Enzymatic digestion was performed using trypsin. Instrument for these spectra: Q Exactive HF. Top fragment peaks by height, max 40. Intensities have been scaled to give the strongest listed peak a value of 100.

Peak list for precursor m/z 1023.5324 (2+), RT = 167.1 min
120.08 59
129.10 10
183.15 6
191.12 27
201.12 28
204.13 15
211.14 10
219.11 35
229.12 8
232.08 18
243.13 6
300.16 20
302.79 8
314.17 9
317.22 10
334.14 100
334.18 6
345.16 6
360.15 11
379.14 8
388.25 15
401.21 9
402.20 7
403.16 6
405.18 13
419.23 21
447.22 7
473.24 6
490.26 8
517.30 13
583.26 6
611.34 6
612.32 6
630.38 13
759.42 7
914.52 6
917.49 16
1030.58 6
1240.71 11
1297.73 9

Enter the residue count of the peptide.
20 residues long.

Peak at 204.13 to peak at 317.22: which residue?
Here the gap is 113.09, a match for leucine or isoleucine (L/I) with its residue mass of 113.08.

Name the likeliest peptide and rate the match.
FADIAC[+57.0215]AGPLLSAELEALGK [99%]

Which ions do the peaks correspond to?
120.08	immonium F
129.10	y1-H2O
183.15	internal-PL-CO
191.12	a2
201.12	internal-LS
204.13	y2
211.14	internal-PL
219.11	b2
229.12	internal-DI
232.08	internal-AC[+57.0215]
243.13	internal-EL
300.16	internal-ADI
314.17	internal-AEL
317.22	y3
334.14	b3
345.16	internal-IAC[+57.0215]
388.25	y4
401.21	internal-LSAE
419.23	a4
447.22	b4
517.30	y5
611.34	internal-PLLSAE
630.38	y6
759.42	y7
917.49	y9
1030.58	y10
1240.71	y12
1297.73	y13

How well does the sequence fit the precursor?
The m/z should be 1023.5324 in theory, so the error is 0.0 ppm.

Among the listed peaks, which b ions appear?
b2, b3 and b4.